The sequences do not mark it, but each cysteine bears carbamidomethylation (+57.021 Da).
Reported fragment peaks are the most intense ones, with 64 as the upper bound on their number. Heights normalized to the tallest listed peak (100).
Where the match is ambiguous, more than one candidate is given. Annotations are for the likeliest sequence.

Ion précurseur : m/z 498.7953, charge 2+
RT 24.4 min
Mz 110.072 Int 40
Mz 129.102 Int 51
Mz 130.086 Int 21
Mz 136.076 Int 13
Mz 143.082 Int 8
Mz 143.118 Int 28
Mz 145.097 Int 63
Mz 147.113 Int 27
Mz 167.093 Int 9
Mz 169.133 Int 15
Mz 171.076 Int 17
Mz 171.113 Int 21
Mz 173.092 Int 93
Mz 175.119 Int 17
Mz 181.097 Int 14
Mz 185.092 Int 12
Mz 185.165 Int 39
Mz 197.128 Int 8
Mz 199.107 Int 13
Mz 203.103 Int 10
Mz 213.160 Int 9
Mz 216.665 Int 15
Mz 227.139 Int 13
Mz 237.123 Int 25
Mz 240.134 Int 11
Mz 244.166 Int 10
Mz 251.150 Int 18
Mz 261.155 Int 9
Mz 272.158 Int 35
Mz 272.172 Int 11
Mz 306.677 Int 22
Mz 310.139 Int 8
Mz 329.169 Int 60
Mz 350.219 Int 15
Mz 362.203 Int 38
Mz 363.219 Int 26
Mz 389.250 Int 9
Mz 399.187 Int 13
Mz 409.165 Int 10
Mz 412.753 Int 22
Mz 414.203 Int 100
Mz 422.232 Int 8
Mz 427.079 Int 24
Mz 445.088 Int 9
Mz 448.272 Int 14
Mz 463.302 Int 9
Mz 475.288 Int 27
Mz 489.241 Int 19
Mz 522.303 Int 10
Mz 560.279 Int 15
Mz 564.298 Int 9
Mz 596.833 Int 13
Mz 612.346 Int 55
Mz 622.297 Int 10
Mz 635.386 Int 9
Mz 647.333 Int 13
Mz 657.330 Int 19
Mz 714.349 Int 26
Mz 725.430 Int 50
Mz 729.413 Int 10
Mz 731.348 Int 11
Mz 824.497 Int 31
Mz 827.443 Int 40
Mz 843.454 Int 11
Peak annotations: 147.113 -> y1+ +K, 362.203 -> y3+ +SQ, 475.288 -> y4+ +I, 612.346 -> y5+ +H, 306.677 -> y5++, 725.430 -> y6+ +L, 363.219 -> y6++, 824.497 -> y7+ +V, 412.753 -> y7++, 448.272 -> y8++ +A, 173.092 -> b2+ +TA, 272.158 -> b3+ +V, 522.303 -> b5+ +LH, 635.386 -> b6+ +I, 129.102 -> y1-H2O+, 130.086 -> y1-NH3+, 145.097 -> a2+, 244.166 -> a3+, 143.118 -> internal AV-CO, 171.113 -> internal AV, 185.165 -> internal VL-CO, 213.160 -> internal VL, 251.150 -> internal LH, 350.219 -> internal VLH, 463.302 -> internal VLHI, 110.072 -> imm H
Leading candidate: TAVLHISQK - 99%
Chemical formula: C44H77N13O13; Precursor mass error: -0.3 ppm; Intensity explained: 54%; Bonds covered: 7 of 8; Protein: Alpha/beta hydrolase (A0A0F7SU63); Position in protein: 193-201; Precursor neutral mass: 995.576 Da; Residues whose order the peaks leave open: S7-Q8

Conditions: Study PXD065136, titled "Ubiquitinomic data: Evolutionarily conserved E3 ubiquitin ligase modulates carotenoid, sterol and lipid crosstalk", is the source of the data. Organism of origin: Phaffia rhodozyma. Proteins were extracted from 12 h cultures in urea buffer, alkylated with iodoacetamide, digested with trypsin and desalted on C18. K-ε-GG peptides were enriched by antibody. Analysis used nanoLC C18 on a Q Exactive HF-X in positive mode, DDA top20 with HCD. Recorded for this sample: strain: CBS 6938; genotype: wild type; material: cells; time: 12 h culture; extract: K-ε-GG ubiquitin remnant peptide enrichment. Protein digestion was performed with trypsin. The mass spectrometer used was Q Exactive HF-X, with HCD as the fragmentation method.